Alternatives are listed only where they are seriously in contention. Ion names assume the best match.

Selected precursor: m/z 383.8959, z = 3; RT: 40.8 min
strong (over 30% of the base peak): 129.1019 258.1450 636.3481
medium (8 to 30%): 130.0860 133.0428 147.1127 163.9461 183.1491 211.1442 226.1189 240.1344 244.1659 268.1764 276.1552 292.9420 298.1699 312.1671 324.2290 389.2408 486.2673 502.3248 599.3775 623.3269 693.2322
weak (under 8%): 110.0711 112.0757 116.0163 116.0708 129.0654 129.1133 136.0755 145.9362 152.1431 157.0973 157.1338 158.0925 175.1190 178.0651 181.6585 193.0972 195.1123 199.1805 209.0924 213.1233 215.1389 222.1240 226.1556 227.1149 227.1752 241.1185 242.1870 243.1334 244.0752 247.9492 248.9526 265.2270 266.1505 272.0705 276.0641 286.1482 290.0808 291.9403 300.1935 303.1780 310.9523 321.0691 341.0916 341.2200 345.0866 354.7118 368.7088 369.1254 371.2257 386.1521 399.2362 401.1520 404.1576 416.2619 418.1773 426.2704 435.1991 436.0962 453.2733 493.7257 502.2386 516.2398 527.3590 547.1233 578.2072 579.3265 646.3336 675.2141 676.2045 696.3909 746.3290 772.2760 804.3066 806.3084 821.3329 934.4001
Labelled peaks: 110.0711: H immonium, 129.1019: y1-H2O, 129.1133: R immonium, 130.0860: y1-NH3, 147.1127: y1, 226.1556: y2-H2O, 227.1149: b2-NH3, 244.1659: y2, 312.1671: b5++, 368.7088: b6++, 486.2673: b4, 527.3590: y5, 623.3269: b5
Potential peptides:
1) SRLEHLVAPK (99%)
Modifications: none | Elemental formula: C51H88N16O14 | Precursor mass error: -0.6 ppm | Protein: CRISPR system endoribonuclease Csm6 (csm6, P71635) | Position in protein: 223-232

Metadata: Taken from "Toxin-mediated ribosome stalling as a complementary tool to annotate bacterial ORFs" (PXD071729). Organism(s): Mycobacterium tuberculosis H37Rv. Digestion of the proteins employed trypsin. Spectra were acquired on Orbitrap Eclipse.